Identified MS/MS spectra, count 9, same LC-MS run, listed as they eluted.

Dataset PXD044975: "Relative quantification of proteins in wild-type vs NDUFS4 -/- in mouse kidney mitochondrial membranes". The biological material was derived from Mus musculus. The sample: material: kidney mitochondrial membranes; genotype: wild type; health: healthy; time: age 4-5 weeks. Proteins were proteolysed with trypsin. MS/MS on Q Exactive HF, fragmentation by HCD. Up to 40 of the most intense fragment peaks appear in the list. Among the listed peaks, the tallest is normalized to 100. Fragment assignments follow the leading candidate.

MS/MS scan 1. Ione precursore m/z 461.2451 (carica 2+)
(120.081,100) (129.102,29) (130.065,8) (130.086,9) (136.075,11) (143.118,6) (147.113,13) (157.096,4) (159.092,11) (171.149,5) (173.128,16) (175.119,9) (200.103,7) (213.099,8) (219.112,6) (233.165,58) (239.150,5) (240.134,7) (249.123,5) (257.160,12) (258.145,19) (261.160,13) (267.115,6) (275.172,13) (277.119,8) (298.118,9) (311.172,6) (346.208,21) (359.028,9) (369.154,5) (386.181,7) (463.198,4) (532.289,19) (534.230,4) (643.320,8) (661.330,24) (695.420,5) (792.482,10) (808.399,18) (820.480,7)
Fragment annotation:
mz,ion
120.081,Imm-F
233.165,a2
129.102,y1-18
661.330,y5
346.208,y3
258.145,y2-17
532.289,y4
808.399,y6
147.113,y1
261.160,b2
275.172,y2
257.160,y2-18
159.092,Imm-W
130.086,y1-17
643.320,y5-18
277.119,internal FE
386.181,internal WAQ
200.103,internal AQ
249.123,internal FE-28
463.198,internal FEW
ID: LFEWAQK
How sure: 99%
Next best: none
Elemental formula: C45H64N10O11
Intensity explained: 73%
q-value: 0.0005
Protein match: Peroxisomal acyl-coenzyme A oxidase 2 (Acox2, Q9QXD1)
Species: Mus musculus

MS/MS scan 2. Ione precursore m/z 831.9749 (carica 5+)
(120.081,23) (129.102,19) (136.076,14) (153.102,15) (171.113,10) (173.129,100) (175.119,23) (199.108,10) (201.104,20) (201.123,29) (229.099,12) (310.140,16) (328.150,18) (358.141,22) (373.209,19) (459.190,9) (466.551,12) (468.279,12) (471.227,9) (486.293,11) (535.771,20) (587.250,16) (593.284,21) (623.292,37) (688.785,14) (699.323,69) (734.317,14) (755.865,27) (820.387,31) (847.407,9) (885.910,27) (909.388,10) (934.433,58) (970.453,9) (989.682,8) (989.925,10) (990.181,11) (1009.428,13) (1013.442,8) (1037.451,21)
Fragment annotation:
mz,ion
173.129,a2
699.323,y11^2+
934.433,b8
623.292,y15^3+
820.387,y13^2+
201.123,b2
885.910,y14^2+
755.865,y12^2+
120.081,Imm-F
175.119,y1
358.141,internal PME
593.284,y9^2+
535.771,y8^2+
201.104,internal PM-28
328.150,internal PTE
310.140,internal PTE-18
587.250,internal PTEMQ
734.317,internal PTEMQF
229.099,internal PM
468.279,y3
466.551,y11^3+
199.108,internal PT
171.113,internal PT-28
471.227,internal PMEL
459.190,internal PTEM
1013.442,y27^3+
ID: TVPTEMQFLASSEGGHTEDAEAPMELPDDSKEEEHRR
How sure: 90%
Next best: none
Elemental formula: C172H267N49O67S2
Intensity explained: 78%
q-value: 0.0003
Protein match: Na(+)/dicarboxylate cotransporter 3 (Slc13a3, Q91Y63)
Species: Mus musculus

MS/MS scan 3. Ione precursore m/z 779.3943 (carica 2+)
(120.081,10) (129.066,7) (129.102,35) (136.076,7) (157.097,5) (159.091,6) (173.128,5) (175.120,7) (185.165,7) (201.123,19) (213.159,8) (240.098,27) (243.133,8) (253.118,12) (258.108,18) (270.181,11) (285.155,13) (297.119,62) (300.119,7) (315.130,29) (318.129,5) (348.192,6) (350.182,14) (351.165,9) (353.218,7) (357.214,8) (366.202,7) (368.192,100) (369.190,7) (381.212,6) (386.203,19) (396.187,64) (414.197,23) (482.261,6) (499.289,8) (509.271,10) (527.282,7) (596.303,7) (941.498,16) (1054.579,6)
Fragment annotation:
mz,ion
941.498,y8
175.120,y1
300.119,b3-18
159.091,Imm-W
1054.579,y9
318.129,b3
ID: TSEWIGTLVMQHR
How sure: 90%
Next best: none
Elemental formula: C68H108N20O20S
Intensity explained: 7%
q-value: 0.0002

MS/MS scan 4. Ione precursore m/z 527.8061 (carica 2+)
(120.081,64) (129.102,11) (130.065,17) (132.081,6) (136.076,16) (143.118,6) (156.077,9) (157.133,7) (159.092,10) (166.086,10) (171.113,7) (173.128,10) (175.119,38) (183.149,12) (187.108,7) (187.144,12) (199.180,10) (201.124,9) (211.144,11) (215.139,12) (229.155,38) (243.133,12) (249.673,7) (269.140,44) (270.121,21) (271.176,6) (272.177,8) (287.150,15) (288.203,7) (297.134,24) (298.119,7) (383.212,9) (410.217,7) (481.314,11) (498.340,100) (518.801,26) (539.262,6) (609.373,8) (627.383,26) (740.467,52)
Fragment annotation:
mz,ion
498.340,y4
740.467,y6
175.119,y1
627.383,y5
518.801,p-18^2+
297.134,b2-18
287.150,a2
183.149,internal PL-28
215.139,internal LE-28
243.133,internal LE
211.144,internal PL
481.314,y4-17
159.092,Imm-W
609.373,y5-18
249.673,y4^2+
298.119,b2-17
288.203,y2
410.217,b3-18
539.262,b4-18
271.176,y2-17
ID: QWLEPLLR
How sure: 99%
Next best: none
Elemental formula: C50H79N13O12
Intensity explained: 55%
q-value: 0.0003
Protein match: Acyl-CoA dehydrogenase family member 11 (Acad11, Q80XL6)
Species: Mus musculus

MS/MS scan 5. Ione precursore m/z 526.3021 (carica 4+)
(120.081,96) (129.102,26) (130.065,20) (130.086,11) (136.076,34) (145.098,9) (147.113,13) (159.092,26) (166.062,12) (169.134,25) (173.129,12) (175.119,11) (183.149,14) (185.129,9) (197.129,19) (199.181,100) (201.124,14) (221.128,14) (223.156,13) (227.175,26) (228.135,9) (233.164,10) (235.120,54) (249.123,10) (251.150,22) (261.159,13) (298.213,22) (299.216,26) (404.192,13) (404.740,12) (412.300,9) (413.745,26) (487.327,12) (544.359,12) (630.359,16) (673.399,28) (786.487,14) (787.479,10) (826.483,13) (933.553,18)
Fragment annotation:
mz,ion
199.181,a2
120.081,Imm-F
673.399,y5
227.175,b2
129.102,y1-18
933.553,y7
786.487,y6
147.113,y1
544.359,y4
130.086,y1-17
ID: LIPHTVLTFM(ox)FLEQLRK
How sure: 90%
Next best: none
Elemental formula: C99H160N24O24S
Intensity explained: 40%
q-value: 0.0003
Protein match: Mitochondrial dicarboxylate carrier (Slc25a10, Q9QZD8)
Species: Mus musculus

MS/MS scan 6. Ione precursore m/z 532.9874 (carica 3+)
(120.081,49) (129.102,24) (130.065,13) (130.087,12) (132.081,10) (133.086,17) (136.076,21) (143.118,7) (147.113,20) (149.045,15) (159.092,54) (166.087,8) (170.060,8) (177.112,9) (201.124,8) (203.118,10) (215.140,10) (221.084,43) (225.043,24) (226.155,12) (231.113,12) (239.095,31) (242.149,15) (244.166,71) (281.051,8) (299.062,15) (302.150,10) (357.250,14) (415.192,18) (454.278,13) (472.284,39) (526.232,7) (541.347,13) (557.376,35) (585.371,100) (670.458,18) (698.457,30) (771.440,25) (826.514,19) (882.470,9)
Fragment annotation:
mz,ion
585.371,b5
244.166,y2
159.092,Imm-W
472.284,b4
557.376,a5
698.457,b6
771.440,y6
129.102,y1-18
147.113,y1
826.514,b7
670.458,a6
242.149,internal LQ
357.250,y3
454.278,b4-18
130.087,y1-17
226.155,y2-18
215.140,internal IT
882.470,y7-17
ID: RITTLLQWLDLPK
How sure: 99%
Next best: none
Elemental formula: C75H125N19O19
Intensity explained: 59%
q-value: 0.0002
Protein match: Ectonucleotide pyrophosphatase/phosphodiesterase family member 3 (Enpp3, Q6DYE8)
Species: Mus musculus

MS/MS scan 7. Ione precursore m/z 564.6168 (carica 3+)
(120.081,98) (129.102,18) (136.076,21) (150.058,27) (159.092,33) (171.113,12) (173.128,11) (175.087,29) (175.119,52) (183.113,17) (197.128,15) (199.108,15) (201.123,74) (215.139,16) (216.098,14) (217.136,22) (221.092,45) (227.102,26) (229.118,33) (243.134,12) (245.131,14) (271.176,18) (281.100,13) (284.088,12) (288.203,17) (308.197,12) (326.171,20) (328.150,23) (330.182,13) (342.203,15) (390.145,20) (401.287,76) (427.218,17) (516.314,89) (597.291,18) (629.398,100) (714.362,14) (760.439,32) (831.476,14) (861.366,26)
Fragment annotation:
mz,ion
629.398,y5
516.314,y4
401.287,y3
201.123,internal EV-28
175.119,y1
229.118,internal EV
760.439,y6
861.366,b8
227.102,internal PE
328.150,b3
217.136,internal ML-28
326.171,internal PEV
271.176,y2-17
597.291,b6-18
288.203,y2
427.218,b4
199.108,b2
342.203,internal LDL
831.476,y7
245.131,internal ML
171.113,a2
ID: TPEVSTMDAMLDLIR
How sure: 99%
Next best: none
Elemental formula: C71H122N18O25S2
Intensity explained: 62%
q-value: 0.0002
Protein match: Excitatory amino acid transporter 3 (Slc1a1, P51906)
Species: Mus musculus

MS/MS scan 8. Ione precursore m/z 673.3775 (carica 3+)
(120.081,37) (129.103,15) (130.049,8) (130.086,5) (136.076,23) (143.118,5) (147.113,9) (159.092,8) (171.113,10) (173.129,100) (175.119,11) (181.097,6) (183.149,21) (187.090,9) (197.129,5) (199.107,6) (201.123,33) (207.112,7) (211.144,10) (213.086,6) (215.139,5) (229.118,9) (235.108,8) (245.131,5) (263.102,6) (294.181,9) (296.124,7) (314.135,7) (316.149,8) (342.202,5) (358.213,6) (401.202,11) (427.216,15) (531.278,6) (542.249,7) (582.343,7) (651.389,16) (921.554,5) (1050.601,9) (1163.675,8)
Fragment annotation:
mz,ion
173.129,a2
120.081,Imm-F
201.123,b2
651.389,y5
427.216,internal LDPT
129.103,y1-18
171.113,internal PT-28
1050.601,y9
294.181,y2
229.118,internal LD
147.113,y1
316.149,b3
1163.675,y10
296.124,internal DPT-18
314.135,internal DPT
582.343,y10^2+
358.213,internal PFL
199.107,internal PT
213.086,internal DP
181.097,internal PT-18
215.139,internal TL
245.131,internal PF
130.086,y1-17
197.129,internal TL-18
921.554,y8
342.202,internal LDI
ID: SLDPTLDILEAAKPFLFK
How sure: 90%
Next best: none
Elemental formula: C96H152N20O27
Intensity explained: 71%
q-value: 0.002

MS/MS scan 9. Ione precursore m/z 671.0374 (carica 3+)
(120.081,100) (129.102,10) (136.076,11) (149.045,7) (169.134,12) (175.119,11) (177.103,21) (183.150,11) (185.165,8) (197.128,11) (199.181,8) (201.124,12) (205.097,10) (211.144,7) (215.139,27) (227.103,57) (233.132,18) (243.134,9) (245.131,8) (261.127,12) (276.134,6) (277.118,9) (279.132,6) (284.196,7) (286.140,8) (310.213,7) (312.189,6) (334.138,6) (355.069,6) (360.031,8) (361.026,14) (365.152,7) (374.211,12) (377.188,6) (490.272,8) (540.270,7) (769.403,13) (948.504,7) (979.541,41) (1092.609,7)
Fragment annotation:
mz,ion
979.541,y8
233.132,a2
769.403,y6
261.127,b2
374.211,b3
136.076,Imm-Y
175.119,y1
197.128,b2-64
490.272,y8^2+
310.213,b3-64
284.196,internal GLL
312.189,internal PLT
ID: M(ox)LLMMGLLLPLTYAMKR
How sure: 85%
Next best: none
Elemental formula: C91H159N21O21S4
Intensity explained: 28%
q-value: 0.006
Protein match: Cytochrome c1, heme protein, mitochondrial (Cyc1, Q9D0M3)
Species: Mus musculus